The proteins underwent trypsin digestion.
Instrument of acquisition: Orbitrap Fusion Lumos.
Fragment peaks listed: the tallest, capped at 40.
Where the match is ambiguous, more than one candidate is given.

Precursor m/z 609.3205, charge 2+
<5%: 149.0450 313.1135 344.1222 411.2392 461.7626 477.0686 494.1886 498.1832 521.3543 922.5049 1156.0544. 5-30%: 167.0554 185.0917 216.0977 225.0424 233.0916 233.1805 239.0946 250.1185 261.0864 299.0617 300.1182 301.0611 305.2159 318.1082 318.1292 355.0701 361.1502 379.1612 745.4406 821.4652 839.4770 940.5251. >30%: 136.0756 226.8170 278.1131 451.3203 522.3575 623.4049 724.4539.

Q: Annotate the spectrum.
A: y1 +K[+304.2071] (451.3203); y2 +A (522.3575); y3 +T (623.4049); y4 +T (724.4539); y5 +D (839.4770); y6 +T (940.5251); b2 +YN (278.1131); b3 +T (379.1612); b4 +D (494.1886); y5-H2O (821.4652); y5-H2O 2+ (411.2392); y6-H2O 2+ (461.7626); b2-NH3 (261.0864); b3-H2O (361.1502); a2 (250.1185); internal-NT (216.0977); internal-TDT-H2O (300.1182); internal-TDT (318.1292); immonium Y (136.0756); whole tag (305.2159)

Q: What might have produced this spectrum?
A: YNTDTTAK[+304.2071]
Reliability: confident
Could also be: n/a

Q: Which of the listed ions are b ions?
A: b2, b3 and b4.

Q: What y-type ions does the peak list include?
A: y1, y2, y3, y4, y5 and y6.

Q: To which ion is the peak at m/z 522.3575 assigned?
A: m/z 522.3575 is due to y2, that is, the last 2 residues (AK), charge 1+.

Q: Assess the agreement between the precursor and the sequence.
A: Against the calculated m/z of 609.3203, the error is +0.3 ppm.